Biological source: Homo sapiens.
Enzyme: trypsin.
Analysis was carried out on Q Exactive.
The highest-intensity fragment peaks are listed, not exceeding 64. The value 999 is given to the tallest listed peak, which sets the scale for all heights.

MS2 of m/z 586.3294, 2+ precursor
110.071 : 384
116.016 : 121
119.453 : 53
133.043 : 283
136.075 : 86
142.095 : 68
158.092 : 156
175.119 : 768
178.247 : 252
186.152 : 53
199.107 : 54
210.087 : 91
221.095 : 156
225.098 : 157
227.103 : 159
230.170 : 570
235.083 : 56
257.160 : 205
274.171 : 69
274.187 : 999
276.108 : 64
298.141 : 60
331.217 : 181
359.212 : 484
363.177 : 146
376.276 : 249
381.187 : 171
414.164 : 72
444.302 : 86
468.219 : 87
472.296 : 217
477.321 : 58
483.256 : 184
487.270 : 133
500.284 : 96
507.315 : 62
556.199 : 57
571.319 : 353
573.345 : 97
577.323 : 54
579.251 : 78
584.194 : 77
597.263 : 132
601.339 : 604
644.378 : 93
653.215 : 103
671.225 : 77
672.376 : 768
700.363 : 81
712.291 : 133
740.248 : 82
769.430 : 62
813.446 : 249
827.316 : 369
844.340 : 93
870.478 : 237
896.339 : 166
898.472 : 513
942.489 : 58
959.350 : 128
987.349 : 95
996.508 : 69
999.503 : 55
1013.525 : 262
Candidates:
* [TMT6plex]-EIEAPEVR - near certain, 99%
Intensity explained: 60% | Bond coverage: 7 of 7 | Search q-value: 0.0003 | Organism: Homo sapiens | Order taken from the database: none
Fragment ions: 158.092 (y1-NH3); 175.119 (y1); 199.107 (internal PE-CO); 227.103 (internal PE); 230.170 (whole tag); 257.160 (y2-NH3); 274.187 (y2); 298.141 (internal EAP); 331.217 (a1); 359.212 (b1); 444.302 (a2); 472.296 (b2); 483.256 (y4-NH3); 500.284 (y4); 571.319 (y5); 573.345 (a3); 577.323 (precursor-H2O²⁺); 601.339 (b3); 644.378 (a4); 672.376 (b4); 700.363 (y6); 769.430 (b5); 813.446 (y7); 870.478 (a6); 898.472 (b6)